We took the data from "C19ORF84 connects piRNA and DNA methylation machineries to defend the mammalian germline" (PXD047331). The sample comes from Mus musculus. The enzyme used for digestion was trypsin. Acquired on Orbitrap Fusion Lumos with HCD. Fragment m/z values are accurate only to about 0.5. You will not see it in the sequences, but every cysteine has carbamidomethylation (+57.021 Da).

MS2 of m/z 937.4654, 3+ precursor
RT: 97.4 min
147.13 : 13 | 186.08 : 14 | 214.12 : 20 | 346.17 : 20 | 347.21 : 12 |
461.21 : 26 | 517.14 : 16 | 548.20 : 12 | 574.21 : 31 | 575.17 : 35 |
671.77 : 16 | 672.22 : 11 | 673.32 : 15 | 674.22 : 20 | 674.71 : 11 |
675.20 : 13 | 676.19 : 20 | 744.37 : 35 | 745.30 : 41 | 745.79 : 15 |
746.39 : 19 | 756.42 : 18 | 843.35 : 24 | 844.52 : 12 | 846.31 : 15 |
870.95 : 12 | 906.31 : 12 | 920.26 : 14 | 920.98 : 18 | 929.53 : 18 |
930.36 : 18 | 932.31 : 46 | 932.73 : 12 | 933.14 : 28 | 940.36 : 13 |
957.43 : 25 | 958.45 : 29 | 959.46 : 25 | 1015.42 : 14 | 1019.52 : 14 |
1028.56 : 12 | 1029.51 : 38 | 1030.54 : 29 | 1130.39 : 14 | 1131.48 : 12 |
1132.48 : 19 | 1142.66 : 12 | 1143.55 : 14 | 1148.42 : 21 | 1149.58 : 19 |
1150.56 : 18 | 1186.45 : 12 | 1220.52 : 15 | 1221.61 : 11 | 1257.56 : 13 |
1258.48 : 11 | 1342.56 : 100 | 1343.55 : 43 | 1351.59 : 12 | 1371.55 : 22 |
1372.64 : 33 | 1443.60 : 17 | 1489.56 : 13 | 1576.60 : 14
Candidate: ALQEAHQQTLDDLQAEEDKVNSLSK
Reliability: 0.90
Modified residues: none
Mass error: +0.5 ppm
Matched intensity: 14%
Bond coverage: 8 of 24
Source protein: Myosin-3 (Myh3, P13541)
Precursor neutral mass: 2809.374 Da
Interpreted peaks: 147.13 (y1+), 548.20 (y5+), 575.17 (y10++), 674.22 (y12++), 676.19 (b12++), 846.31 (y15++), 906.31 (b8+), 1019.52 (y9+), 1132.48 (b20++), 1148.42 (y10+)